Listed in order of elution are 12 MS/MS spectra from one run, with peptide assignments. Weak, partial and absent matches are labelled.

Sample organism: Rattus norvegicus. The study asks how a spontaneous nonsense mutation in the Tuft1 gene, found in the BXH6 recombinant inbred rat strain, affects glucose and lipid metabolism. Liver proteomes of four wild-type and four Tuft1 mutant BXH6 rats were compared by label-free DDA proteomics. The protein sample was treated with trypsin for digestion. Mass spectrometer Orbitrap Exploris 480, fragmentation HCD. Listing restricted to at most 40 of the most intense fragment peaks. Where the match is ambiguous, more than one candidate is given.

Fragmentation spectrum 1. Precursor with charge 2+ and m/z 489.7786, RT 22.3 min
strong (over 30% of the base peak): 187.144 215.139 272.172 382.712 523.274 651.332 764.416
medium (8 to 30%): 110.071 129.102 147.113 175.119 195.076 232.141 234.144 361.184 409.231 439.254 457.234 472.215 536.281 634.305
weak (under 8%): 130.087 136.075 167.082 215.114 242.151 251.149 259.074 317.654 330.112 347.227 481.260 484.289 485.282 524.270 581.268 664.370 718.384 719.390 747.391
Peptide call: TLLQNHPR
ID confidence: 99%
Explained intensity: 69%
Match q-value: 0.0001
Neutral mass: 977.543 Da
Fragment ions:
imm. H 110.071
y1 175.119
a2 187.144
b2 215.139
int LQ 242.151
y2 272.172
y5-NH3 2+ 317.654
y6 2+ 382.712
y3 409.231
y7 2+ 439.254
precursor-NH3 2+ 481.260
y4 523.274
y5-NH3 634.305
y5 651.332
y6-NH3 747.391
y6 764.416

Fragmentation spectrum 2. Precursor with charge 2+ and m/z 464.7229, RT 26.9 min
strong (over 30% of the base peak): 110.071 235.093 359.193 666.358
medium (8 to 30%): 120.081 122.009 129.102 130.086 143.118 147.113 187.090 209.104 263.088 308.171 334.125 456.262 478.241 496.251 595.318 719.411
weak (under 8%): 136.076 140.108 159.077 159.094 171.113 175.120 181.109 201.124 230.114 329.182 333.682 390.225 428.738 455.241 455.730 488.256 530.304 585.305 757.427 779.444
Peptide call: C(mmts)LAVHPDK
ID confidence: 99%
Explained intensity: 72%
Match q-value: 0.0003
Neutral mass: 927.431 Da
Fragment ions:
imm. H 110.071
a1 122.009
y1-H2O 129.102
y1-NH3 130.086
int AV-CO 143.118
y1 147.113
int AV 171.113
a2 235.093
b2 263.088
int AVH 308.171
y6 2+ 333.682
b3 334.125
y3 359.193
y7 2+ 390.225
y4-H2O 478.241
y4 496.251
y5 595.318
y6 666.358
y7 779.444

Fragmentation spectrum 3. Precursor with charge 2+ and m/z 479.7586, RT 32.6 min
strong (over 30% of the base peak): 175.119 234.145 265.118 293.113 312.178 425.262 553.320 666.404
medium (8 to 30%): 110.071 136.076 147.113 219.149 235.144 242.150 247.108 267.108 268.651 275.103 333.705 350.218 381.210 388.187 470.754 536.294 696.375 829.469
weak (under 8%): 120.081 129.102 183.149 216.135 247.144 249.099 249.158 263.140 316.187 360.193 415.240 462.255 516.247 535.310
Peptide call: EYIQLHR
ID confidence: 99%
Explained intensity: 73%
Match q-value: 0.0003
Neutral mass: 957.503 Da
Fragment ions:
imm. H 110.071
imm. Y 136.076
y1 175.119
int IQ 242.150
a2 265.118
y4-NH3 2+ 268.651
b2-H2O 275.103
b2 293.113
y2 312.178
y5 2+ 333.705
b3-H2O 388.187
y6 2+ 415.240
y3 425.262
precursor-H2O 2+ 470.754
b4-H2O 516.247
y4-H2O 535.310
y4-NH3 536.294
y4 553.320
y5 666.404
y6 829.469

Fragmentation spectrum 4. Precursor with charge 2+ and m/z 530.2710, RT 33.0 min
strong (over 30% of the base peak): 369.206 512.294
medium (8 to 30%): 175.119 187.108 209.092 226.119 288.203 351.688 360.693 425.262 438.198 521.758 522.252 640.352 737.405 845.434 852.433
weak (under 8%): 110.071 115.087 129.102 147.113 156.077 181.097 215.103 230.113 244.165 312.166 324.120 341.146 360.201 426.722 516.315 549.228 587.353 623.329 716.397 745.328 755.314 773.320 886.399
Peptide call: DVEEAGALQK
ID confidence: 90%
Explained intensity: 16%
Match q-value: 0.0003
Neutral mass: 1058.527 Da
Fragment ions:
y1-H2O 129.102
y1 147.113
a2 187.108
b2 215.103
y5 516.315
precursor-NH3 2+ 521.758
y6 587.353
y7 716.397
y8 845.434

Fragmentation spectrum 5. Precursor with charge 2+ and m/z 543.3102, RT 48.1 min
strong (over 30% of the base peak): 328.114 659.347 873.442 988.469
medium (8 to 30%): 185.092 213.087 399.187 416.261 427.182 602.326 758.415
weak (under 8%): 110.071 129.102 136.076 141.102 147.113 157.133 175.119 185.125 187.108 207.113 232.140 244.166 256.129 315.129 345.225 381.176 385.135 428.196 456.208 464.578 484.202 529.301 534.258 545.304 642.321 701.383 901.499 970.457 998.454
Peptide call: LASLTAPVGEK
ID confidence: 90%
Explained intensity: 3%
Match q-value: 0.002
Neutral mass: 1084.606 Da
Fragment ions:
y1-H2O 129.102
y1 147.113
a2 157.133
a3 244.166
y5 529.301
y7 701.383
y9 901.499

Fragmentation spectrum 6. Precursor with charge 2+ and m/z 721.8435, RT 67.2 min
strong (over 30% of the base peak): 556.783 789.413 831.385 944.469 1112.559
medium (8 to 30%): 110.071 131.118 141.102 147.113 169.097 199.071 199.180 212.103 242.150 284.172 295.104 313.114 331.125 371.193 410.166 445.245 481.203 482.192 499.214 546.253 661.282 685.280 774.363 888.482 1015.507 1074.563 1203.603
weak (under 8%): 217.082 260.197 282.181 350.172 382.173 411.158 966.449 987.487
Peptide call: ESNPALGIDC(mmts)LHK
ID confidence: 99%
Explained intensity: 70%
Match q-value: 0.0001
Neutral mass: 1441.672 Da
Fragment ions:
imm. H 110.071
int PA-CO 141.102
y1 147.113
int PA 169.097
b2-H2O 199.071
int NP 212.103
b2 217.082
int ALG 242.150
int PAL 282.181
y2 284.172
b3-H2O 313.114
b3 331.125
b4-H2O 410.166
b5-H2O 481.203
b5-NH3 482.192
b5 499.214
y4 546.253
y10 2+ 556.783
y5 661.282
y6 774.363
y7 831.385
y8 944.469
y9 1015.507
y10 1112.559

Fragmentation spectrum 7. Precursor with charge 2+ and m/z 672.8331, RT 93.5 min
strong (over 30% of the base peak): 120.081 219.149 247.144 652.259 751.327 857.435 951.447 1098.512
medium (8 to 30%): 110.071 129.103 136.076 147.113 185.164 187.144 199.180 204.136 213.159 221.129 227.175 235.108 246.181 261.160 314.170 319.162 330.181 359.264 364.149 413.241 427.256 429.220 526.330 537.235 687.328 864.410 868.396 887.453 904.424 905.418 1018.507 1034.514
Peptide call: TLEHLQSGQM(ox)GK
ID confidence: 90%
Explained intensity: 14%
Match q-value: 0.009
Neutral mass: 1343.652 Da
Fragment ions:
imm. H 110.071
y1-H2O 129.103
y1 147.113
a2 187.144
y2 204.136
y7 751.327
y8 864.410

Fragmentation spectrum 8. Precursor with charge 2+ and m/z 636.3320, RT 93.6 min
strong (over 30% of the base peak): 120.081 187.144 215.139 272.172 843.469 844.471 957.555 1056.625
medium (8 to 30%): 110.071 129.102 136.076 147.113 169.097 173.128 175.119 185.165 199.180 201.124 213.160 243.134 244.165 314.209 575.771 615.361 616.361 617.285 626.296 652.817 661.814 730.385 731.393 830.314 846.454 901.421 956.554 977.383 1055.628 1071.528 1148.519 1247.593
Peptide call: VPAELIC(mmts)LDPR
ID confidence: 55%
Neutral mass: 1270.649 Da
Fragment ions:
y1 175.119
y2 272.172

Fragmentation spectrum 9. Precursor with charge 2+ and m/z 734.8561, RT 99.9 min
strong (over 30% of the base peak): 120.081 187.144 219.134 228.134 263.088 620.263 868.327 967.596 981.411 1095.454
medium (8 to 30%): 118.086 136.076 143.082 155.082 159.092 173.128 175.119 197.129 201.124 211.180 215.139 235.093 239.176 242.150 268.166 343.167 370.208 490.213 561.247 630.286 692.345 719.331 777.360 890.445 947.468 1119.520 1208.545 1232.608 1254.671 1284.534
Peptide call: AAVQMEFLGSSETV
ID confidence: 99%
Explained intensity: 31%
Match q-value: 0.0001
Neutral mass: 1467.698 Da
Fragment ions:
y1 118.086
imm. F 120.081
b2 143.082
y2-H2O 201.124
y2 219.134
b3 242.150
b4 370.208
y6-H2O 561.247
b6 630.286
y7 692.345
b7 777.360
b8 890.445
b9 947.468
Another precursor seems to contribute: LC(mmts)LNIC(mmts)VGESGDR/2 at m/z 735.82, with y1 175.119, b2 263.088, b4 490.213, y6 620.263, y7 719.331, y8 868.327, y9 981.411, y10 1095.454, y11 1208.545

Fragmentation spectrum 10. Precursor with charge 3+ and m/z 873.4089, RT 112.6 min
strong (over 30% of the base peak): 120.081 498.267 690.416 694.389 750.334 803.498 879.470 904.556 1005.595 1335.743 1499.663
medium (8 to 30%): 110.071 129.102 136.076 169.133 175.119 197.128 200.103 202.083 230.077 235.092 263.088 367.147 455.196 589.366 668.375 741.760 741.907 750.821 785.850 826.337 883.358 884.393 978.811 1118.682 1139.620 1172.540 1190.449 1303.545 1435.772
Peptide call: TFHETLNC(mmts)C(mmts)GSNTLTTLTTTVLR
ID confidence: 90%
Explained intensity: 39%
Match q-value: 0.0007
Neutral mass: 2617.205 Da
Fragment ions:
imm. H 110.071
imm. F 120.081
y1 175.119
y5 589.366
y6 690.416
b13-H2O 2+ 741.760
y7 803.498
y8 904.556
y9 1005.595
y10 1118.682

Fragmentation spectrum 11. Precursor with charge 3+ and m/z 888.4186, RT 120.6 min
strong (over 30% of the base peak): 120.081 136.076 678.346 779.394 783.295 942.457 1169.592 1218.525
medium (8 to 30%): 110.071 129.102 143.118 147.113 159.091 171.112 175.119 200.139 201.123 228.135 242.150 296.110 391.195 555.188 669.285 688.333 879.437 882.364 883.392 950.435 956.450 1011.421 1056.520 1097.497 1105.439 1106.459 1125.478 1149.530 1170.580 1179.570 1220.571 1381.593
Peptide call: VHLQFSEDC(mmts)LYLNIYTPADFTK
ID confidence: 90%
Explained intensity: 61%
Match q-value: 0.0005
Neutral mass: 2662.234 Da
Fragment ions:
imm. H 110.071
imm. F 120.081
y1-H2O 129.102
imm. Y 136.076
y1 147.113
int LN-CO 200.139
int LN 228.135
int LQ 242.150
int YLN 391.195
y6 678.346
y7 779.394
y8 942.457
b8 956.450
b9 1105.439
y10 1169.592
b10 1218.525
b11 1381.593

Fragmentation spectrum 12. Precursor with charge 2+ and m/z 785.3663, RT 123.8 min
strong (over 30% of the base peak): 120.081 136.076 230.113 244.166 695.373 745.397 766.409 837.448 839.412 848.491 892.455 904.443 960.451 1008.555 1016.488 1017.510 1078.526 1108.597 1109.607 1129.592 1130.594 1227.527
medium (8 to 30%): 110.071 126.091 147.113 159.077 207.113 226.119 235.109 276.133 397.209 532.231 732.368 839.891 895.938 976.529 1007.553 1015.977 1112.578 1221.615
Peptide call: TGALC(mmts)WFLDEAAAR
ID confidence: 90%
Explained intensity: 24%
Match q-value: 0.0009
Neutral mass: 1568.718 Da
Fragment ions:
imm. F 120.081
b2 159.077
b3 230.113
y7 745.397
y8 892.455
y9 1078.526
y10 1227.527